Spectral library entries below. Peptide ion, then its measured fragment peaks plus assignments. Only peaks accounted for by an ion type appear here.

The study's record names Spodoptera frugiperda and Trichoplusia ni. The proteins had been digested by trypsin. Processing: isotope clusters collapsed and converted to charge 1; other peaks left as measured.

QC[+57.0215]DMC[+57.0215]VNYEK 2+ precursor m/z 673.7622
129.102 100 y1-H2O
130.086 58 y1-NH3
133.043 20 imm C(cam)
136.076 42 imm Y
147.113 83 y1
258.145 35 y2-H2O
272.069 28 b2-NH3
276.155 23 y2
374.148 16 C[+57.0215]VN internal
386.113 12 b3-H2O
387.096 91 b3-NH3
407.104 12 C[+57.0215]DM internal
439.219 28 y3
517.154 10 b4-H2O
536.235 9 y4-NH3
553.262 36 y4
652.330 20 y5
677.182 20 b5-H2O
812.360 30 y6
890.289 26 b7-H2O
943.402 11 y7
1058.427 13 y8
Confidence: 99%

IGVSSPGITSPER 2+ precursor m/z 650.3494
143.118 6 a2
171.113 31 b2
175.119 28 y1
226.119 5 GVS-H2O internal
244.129 5 GVS internal
270.181 6 b3
359.194 7 GITS internal
384.189 6 y3-NH3
488.250 10 y4
589.295 18 y5
759.400 11 y7
856.452 100 y8
943.485 23 y9
1030.515 41 y10
1186.602 14 y12
Confidence: 99%